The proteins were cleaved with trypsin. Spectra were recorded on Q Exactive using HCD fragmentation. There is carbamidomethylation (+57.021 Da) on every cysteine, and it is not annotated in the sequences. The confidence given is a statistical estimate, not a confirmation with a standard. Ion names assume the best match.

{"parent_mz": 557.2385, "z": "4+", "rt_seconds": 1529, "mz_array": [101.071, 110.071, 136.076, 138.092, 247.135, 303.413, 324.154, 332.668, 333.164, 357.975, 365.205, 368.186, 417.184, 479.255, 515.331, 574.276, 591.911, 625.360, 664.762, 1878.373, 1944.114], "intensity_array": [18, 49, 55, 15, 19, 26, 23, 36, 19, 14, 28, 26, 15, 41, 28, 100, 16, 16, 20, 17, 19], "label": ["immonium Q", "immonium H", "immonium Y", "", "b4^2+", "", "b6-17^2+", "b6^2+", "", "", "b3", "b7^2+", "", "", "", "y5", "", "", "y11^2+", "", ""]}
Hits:
* RAHQGNAYEEDDEHPGMNR (90%)
Calculated mass: 2224.9304 Da; Precursor mass error: -2.5 ppm; Matched intensity: 62%; Bond coverage: 6 of 18; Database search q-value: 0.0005